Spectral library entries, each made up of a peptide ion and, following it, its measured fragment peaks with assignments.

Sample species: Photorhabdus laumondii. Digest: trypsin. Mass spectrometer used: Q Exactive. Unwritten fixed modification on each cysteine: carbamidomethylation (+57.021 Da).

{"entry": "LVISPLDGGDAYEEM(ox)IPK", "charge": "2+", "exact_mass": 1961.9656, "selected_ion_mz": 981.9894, "masses": [147.113, 157.097, 173.129, 175.119, 183.149, 185.092, 185.165, 199.181, 201.124, 211.144, 213.160, 216.098, 226.155, 227.176, 244.094, 244.166, 280.166, 298.176, 300.192, 326.172, 326.244, 341.220, 357.250, 385.283, 395.265, 413.204, 413.276, 504.287, 510.331, 555.241, 633.328, 642.274, 743.857, 762.369, 766.847, 775.857, 786.448, 819.372, 901.479, 925.434, 949.508, 996.472, 1014.561, 1111.498, 1161.541, 1168.519, 1194.468, 1218.651, 1225.542, 1257.646, 1276.574, 1298.747, 1307.545, 1322.667, 1323.663, 1340.570, 1394.580, 1453.653, 1486.708, 1550.708, 1573.742, 1637.741, 1687.900, 1750.819], "heights": [5, 6, 5, 7, 18, 8, 54, 6, 30, 13, 100, 5, 7, 6, 10, 56, 5, 9, 11, 24, 24, 5, 5, 5, 6, 14, 22, 7, 5, 8, 10, 5, 16, 12, 6, 75, 5, 25, 6, 13, 5, 15, 6, 6, 9, 10, 6, 18, 33, 40, 10, 12, 10, 6, 6, 33, 5, 10, 21, 52, 8, 22, 17, 6], "ann": ["y1", "int. SP-CO", "int. IS-CO", "", "int. PL-CO", "int. SP", "a2", "", "int. IS", "int. PL", "b2", "", "y2-H2O", "", "int. GDA", "y2", "int. ISP-H2O", "int. ISP", "int. VIS", "int. PLD", "b3", "", "y3", "a4", "b4-H2O", "int. SPLD", "b4", "y4", "b5", "int. PLDGGD", "y5", "", "y14-CH4SO++", "y6", "y14-H2O++", "y14++", "", "y15++", "", "y7", "b10-H2O", "y8", "", "y9", "y11-CH4SO", "y10", "", "", "y11", "", "y12-CH4SO", "", "", "", "", "y12", "", "y13", "y14-CH4SO", "y14", "y15-CH4SO", "y15", "", "y16"]}
Estimated confidence: confident

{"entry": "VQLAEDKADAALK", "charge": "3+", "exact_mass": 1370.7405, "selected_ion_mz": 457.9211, "masses": [101.072, 102.056, 117.103, 129.102, 130.087, 147.113, 157.134, 173.092, 175.119, 183.113, 185.129, 194.082, 197.129, 199.181, 200.139, 201.087, 211.108, 214.155, 224.140, 226.118, 228.135, 242.150, 244.092, 244.129, 258.108, 260.197, 279.174, 329.147, 331.234, 341.218, 357.177, 358.718, 400.676, 402.272, 416.233, 418.895, 442.229, 471.749, 480.754, 516.273, 517.295, 557.342, 572.266, 572.815, 588.337, 627.838, 628.332, 636.846, 685.350, 701.308, 703.287, 716.432, 729.389, 743.355, 772.348, 800.442, 801.422, 814.394, 831.458, 854.398, 885.429, 960.501, 996.467, 1031.539], "heights": [7, 9, 75, 66, 42, 81, 83, 9, 7, 6, 73, 15, 17, 6, 8, 12, 37, 21, 6, 7, 79, 15, 6, 9, 6, 21, 14, 7, 7, 7, 11, 8, 13, 26, 22, 12, 6, 32, 16, 69, 19, 86, 6, 95, 39, 34, 100, 13, 6, 6, 8, 19, 46, 7, 10, 20, 11, 8, 25, 8, 19, 26, 6, 25], "ann": ["Q immonium", "E immonium", "", "y1-H2O", "y1-NH3", "y1", "int. LA-CO", "int. AE-CO", "", "", "int. LA", "", "", "", "a2", "int. AE", "b2-NH3", "int. QL-CO", "", "", "b2", "int. QL", "", "int. DK", "int. ADA", "y2", "", "int. ADAA", "y3", "b3", "", "y7++", "", "y4", "y8++", "", "int. QLAE", "y9-H2O++", "y9++", "y10++", "y5", "", "", "y11++", "y6", "y12-H2O++", "y12-NH3++", "y12++", "", "", "", "y7", "", "", "", "", "", "", "y8", "", "", "y9", "", "y10"]}
Estimated confidence: confident